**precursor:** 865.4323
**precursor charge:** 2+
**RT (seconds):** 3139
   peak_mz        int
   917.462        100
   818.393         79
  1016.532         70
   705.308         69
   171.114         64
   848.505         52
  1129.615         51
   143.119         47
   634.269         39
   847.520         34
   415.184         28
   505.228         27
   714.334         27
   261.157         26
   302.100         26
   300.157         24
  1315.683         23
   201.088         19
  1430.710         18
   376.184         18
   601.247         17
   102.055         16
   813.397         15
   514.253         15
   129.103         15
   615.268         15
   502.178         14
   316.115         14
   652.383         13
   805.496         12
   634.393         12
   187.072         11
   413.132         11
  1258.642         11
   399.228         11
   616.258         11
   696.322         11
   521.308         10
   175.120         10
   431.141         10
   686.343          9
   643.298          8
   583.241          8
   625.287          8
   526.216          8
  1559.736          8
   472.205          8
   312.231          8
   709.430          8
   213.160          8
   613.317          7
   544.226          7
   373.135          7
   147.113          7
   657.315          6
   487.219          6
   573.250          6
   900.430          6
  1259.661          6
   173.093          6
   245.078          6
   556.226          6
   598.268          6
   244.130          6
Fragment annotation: 102.055 is imm E, 129.103 is y1-H2O, 143.119 is a2, 147.113 is y1, 171.114 is b2, 173.093 is int. AE-CO, 187.072 is int. GE, 201.088 is int. AE, 213.160 is int. LV, 244.130 is y2-NH3, 245.078 is int. ED, 261.157 is y2, 300.157 is b3, 302.100 is int. EDG, 312.231 is int. LVV, 316.115 is int. AED, 373.135 is int. AEDG, 376.184 is y3, 399.228 is int. GELV, 415.184 is b4, 431.141 is int. EDGE, 472.205 is b5, 487.219 is y4-H2O, 505.228 is y4, 573.250 is a6, 583.241 is b6-H2O, 601.247 is b6, 616.258 is y5-H2O, 634.269 is y5, 686.343 is a7, 696.322 is b7-H2O, 705.308 is y6, 714.334 is b7, 813.397 is b8, 818.393 is y7, 900.430 is y8-NH3, 917.462 is y8, 1016.532 is y9, 1129.615 is y10, 1315.683 is y12, 1430.710 is y13
Proposed peptide: VAEDGELVVLAEEDNK
Reliability: 0.99
PTMs: none
Chemical formula: C73H120N18O30
Monoisotopic mass: 1728.8418 Da
Error: +4.8 ppm
Matched intensity: 77%
Bond coverage: 14 of 15
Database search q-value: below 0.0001
Measured neutral mass: 1728.850 Da
Order not fixed by the main ion series: V1-A2

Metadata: The sample was prepared from Saccharomyces cerevisiae. Digestion was done with trypsin. Peptide fragmentation: HCD.